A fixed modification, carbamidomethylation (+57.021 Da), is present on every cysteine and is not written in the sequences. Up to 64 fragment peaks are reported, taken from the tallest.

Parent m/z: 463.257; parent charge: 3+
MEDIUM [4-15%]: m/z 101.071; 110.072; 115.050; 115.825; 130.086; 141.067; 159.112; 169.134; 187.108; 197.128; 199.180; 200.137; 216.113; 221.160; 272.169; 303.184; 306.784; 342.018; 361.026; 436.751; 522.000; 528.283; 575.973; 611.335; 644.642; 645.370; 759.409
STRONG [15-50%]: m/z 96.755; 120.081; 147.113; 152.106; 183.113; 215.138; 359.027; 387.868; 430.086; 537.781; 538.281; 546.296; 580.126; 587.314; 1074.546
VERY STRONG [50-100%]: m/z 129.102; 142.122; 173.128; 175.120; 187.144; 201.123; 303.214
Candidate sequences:
#1 LTVSDLNVQDKR (confidence 0.99)
Modified residues: none; Molecular formula: C58H102N18O21; Theoretical neutral mass: 1386.7467 Da; Share of listed intensity explained: 34%; Protein: Phosphoglycerate kinase (TRIADDRAFT_63295, B3RX85); Protein positions: 4-15; Precursor neutral mass: 1386.749 Da
Marked peaks: {"175.120": "y1", "303.214": "y2", "546.296": "y4", "645.370": "y5", "759.409": "y6", "436.751": "y7^2", "1074.546": "y9", "537.781": "y9^2", "587.314": "y10^2", "215.138": "b2", "528.283": "y4-H2O", "197.128": "b2-H2O", "611.335": "b6-H2O", "187.144": "a2", "101.071": "Q immonium"}

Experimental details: organism=Trichoplax sp. H2. Experimental condition: material: whole animals. Proteolysis: trypsin. Instrument and fragmentation method: Q Exactive, HCD.